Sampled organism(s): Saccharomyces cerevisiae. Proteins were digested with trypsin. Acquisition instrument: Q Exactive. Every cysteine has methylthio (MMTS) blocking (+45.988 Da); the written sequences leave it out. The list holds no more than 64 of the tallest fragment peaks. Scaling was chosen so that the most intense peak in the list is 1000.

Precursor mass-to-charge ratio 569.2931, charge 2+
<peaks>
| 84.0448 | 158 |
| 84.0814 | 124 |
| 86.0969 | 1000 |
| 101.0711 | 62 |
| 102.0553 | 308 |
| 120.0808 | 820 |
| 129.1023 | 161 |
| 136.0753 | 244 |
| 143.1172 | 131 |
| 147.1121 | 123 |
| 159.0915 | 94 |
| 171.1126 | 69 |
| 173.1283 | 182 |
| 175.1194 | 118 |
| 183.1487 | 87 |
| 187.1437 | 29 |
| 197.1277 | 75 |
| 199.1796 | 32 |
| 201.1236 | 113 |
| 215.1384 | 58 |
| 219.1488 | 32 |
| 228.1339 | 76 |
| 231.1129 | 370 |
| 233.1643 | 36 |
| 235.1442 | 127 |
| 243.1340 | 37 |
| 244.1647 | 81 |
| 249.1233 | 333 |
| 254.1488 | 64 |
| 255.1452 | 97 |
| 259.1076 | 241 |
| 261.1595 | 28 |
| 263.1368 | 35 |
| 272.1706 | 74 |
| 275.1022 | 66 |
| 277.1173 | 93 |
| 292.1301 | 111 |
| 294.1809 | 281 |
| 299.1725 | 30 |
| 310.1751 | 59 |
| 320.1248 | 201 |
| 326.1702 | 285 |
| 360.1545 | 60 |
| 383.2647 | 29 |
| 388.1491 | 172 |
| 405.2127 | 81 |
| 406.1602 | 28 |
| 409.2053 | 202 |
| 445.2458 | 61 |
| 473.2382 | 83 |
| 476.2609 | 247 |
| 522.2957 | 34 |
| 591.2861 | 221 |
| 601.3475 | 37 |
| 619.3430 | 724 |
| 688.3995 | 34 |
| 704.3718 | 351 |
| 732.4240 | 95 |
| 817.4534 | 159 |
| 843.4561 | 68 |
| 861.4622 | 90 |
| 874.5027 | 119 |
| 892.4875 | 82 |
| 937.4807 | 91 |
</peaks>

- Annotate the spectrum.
  147.1121 y1
294.1809 y2
409.2053 y3
522.2957 y4
619.3430 y5
310.1751 y5 2+
732.4240 y6
861.4622 y7
277.1173 b2
406.1602 b3
129.1023 y1-H2O
843.4561 y7-H2O
259.1076 b2-H2O
388.1491 b3-H2O
102.0553 a1
249.1233 a2
215.1384 internal EL-CO
243.1340 internal EL
326.1702 internal PID
473.2382 internal PIDF
84.0448 imm E-H2O
84.0814 imm K-NH3
86.0969 imm L/I
120.0808 imm F

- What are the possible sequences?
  {"EFELPIDFK": 0.99}